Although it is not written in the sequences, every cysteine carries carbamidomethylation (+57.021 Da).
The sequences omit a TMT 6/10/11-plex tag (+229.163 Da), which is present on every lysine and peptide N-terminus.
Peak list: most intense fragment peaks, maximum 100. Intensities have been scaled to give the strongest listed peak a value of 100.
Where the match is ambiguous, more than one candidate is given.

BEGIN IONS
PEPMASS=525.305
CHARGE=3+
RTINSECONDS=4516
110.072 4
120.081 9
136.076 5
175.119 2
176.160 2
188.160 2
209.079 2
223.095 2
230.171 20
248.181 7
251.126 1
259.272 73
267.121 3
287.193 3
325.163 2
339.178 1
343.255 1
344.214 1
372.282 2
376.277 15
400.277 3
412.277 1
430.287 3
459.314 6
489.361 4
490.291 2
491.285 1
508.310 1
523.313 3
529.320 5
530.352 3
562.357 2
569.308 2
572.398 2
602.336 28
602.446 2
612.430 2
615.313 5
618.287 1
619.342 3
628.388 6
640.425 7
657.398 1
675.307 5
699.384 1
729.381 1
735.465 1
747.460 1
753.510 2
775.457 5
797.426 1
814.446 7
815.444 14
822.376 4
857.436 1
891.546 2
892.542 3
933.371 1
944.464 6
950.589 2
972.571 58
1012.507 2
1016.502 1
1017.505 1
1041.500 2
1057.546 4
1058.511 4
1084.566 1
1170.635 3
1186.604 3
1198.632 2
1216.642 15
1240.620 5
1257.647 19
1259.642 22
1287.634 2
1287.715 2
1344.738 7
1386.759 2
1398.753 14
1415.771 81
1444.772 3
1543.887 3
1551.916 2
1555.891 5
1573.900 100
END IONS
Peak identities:
120.081: immonium F
136.076: immonium Y
230.171: cleaved tag
372.282: a2
376.277: y1
400.277: b2
459.314: y2-CH4SO
523.313: y2
529.320: b3
572.398: y3-CH4SO
628.388: b4
735.465: y4-CH4SO
747.460: a5
775.457: b5
1198.632: b8
1573.900: p
Call: VAEVFYIM[+15.9949]K
Estimated probability: 90%
Also possible: -
Modifications: oxidation on M8
Elemental formula: C69[13C]8H122N12[15N]2O18S
Monoisotopic mass: 1572.8991 Da
Matched intensity: 28%
Backbone bonds with an ion: 6 of 8
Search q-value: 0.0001
Source protein: Response regulator aspartate phosphatase B (rapB, P70962)
Precursor neutral mass: 1572.893 Da
Order taken from the database: V1-A2, Y6-I7

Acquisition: The sample was taken from Bacillus subtilis PY79. Conditions of this sample: strain: PY79; material: mature spores; extract: high pH reversed-phase peptide fraction; fraction: 6. Peptides were generated by digestion with trypsin. Instrument: Orbitrap Fusion.